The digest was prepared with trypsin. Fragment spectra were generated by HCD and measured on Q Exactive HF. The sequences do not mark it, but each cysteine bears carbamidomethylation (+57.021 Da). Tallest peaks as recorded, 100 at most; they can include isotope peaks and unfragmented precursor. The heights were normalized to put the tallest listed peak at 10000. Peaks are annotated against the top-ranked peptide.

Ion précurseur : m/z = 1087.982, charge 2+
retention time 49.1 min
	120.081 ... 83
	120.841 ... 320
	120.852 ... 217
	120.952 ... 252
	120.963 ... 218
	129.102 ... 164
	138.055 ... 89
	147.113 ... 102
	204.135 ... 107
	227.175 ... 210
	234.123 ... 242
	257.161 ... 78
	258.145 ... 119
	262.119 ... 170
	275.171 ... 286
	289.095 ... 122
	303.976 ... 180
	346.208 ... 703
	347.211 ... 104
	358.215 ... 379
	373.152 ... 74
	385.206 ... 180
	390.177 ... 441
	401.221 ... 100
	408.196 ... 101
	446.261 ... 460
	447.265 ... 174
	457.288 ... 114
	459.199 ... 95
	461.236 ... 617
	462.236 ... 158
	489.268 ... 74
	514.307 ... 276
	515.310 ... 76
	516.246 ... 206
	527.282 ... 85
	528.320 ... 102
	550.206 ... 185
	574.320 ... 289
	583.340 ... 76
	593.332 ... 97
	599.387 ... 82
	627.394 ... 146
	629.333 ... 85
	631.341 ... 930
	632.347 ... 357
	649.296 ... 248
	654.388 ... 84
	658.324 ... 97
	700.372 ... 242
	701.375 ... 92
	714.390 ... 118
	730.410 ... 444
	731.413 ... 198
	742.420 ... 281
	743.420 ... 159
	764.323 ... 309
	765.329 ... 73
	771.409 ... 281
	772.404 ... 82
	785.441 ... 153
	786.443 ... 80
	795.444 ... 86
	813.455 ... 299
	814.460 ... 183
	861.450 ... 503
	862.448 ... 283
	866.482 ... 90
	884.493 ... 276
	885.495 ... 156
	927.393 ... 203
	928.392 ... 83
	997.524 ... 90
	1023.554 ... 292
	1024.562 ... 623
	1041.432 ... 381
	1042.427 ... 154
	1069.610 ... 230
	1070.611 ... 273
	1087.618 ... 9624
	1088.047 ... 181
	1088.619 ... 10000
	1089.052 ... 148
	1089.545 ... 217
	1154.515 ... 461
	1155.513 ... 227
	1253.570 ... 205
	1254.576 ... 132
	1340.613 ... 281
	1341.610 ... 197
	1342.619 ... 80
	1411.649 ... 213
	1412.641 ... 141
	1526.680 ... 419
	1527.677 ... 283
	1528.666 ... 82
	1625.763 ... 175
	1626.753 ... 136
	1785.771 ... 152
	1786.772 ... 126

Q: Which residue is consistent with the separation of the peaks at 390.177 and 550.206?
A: The separation is 160.029, consistent with cysteine (C) with carbamidomethylation at residue mass 160.031.

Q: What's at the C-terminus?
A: Lysine, i.e. K.

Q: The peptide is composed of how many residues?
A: A total of 18 residues.

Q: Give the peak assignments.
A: [(147.11, "y1"), (275.17, "y2"), (489.27, "y4"), (649.30, "y5"), (764.32, "y6"), (927.39, "y7"), (1041.43, "y8"), (1154.52, "y9"), (1253.57, "y10"), (1340.61, "y11"), (1625.76, "y14"), (1785.77, "y15"), (262.12, "b2"), (390.18, "b3"), (550.21, "b4"), (129.10, "y1-H2O"), (257.16, "y2-H2O"), (258.15, "y2-NH3"), (373.15, "b3-NH3"), (234.12, "a2"), (120.08, "imm F"), (765.33, "y6 13C"), (928.39, "y7 13C"), (1042.43, "y8 13C"), (1155.51, "y9 13C"), (1254.58, "y10 13C"), (1341.61, "y11 13C"), (1342.62, "y11 13C2"), (1626.75, "y14 13C"), (1786.77, "y15 13C")]

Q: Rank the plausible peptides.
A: NFQCVDASVLNYDCDVQK
Confidence: near certain, 99%
Competing matches: none

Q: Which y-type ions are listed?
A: y1, y2, y4, y5, y6, y7, y8, y9, y10, y11, y14 and y15.

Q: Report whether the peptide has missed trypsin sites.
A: No missed sites.